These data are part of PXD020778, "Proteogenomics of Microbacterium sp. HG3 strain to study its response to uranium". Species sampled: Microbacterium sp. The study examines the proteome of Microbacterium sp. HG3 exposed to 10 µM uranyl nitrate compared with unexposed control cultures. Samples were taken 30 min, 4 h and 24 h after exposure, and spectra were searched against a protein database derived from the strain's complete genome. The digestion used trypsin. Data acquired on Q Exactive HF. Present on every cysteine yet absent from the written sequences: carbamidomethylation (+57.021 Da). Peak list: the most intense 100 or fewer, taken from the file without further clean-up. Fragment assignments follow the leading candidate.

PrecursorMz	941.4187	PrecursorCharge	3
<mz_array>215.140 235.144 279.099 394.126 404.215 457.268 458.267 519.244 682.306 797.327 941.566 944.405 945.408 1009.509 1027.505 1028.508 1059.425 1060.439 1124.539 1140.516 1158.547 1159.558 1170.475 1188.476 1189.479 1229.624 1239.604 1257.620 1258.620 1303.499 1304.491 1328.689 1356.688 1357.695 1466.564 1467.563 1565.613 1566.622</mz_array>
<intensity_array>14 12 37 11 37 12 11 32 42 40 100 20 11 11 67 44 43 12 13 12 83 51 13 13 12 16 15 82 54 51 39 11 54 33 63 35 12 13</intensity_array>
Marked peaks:
- a2+, 215.140
- internal YD, 279.099
- internal DYD, 394.126
- y4+, 404.215
- y5+, 519.244
- y6+, 682.306
- y7+, 797.327
- y8+, 944.405
- y8+ isotope, 945.408
- b9-H2O+, 1009.509
- b9+, 1027.505
- b9+ isotope, 1028.508
- y9+, 1059.425
- b10+, 1158.547
- b10+ isotope, 1159.558
- y10-H2O+, 1170.475
- y10+, 1188.476
- y10+ isotope, 1189.479
- a11+, 1229.624
- b11-H2O+, 1239.604
- b11+, 1257.620
- b11+ isotope, 1258.620
- y11+, 1303.499
- a12+, 1328.689
- b12+, 1356.688
- b12+ isotope, 1357.695
- y12+, 1466.564
- y12+ isotope, 1467.563
- y13+, 1565.613
- y13+ isotope, 1566.622
Best candidate: ELGELRDVDMVVYDEDFDYDDAAK
ID confidence: 0.99
Alternative assignments: none
Formula: C122H180N28O47S | Calculated monoisotopic mass: 2821.2276 Da | Mass error: +2.3 ppm | Intensity explained: 83% | Cleavages seen: 12 of 23 | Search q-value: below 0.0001 | Observed mass: 2821.234 Da | Stretches of unproven order: E1-D9, D21-K24